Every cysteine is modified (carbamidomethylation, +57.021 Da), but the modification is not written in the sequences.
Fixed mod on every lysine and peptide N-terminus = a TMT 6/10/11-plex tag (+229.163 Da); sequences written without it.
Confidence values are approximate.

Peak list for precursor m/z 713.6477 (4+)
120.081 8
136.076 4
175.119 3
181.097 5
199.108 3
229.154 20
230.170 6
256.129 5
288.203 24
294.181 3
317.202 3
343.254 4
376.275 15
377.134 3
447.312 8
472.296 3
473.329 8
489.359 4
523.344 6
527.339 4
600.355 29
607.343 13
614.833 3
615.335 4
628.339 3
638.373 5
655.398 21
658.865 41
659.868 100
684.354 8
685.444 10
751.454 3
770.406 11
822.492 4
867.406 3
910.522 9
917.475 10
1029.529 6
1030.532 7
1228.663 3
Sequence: LPM(+15.99)EQKPNEFQNVALDFK
Estimated confidence: strong, 90%
Formula: C121[13C]12H210N27[15N]3O36S | Explained intensity: 12% | Cleavages seen: 6 of 17
Peak labels: y1 at 376.275, y2 at 523.344, y3 at 638.373, y4 at 751.454, y5 at 822.492, b1 at 343.254, imm F at 120.081, whole tag at 230.170

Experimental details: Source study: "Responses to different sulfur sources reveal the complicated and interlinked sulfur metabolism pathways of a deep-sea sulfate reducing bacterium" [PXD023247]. The sample derives from Oceanidesulfovibrio marinus. Digestion was done with trypsin. The measurements used Q Exactive Plus as the mass spectrometer and HCD for fragmentation.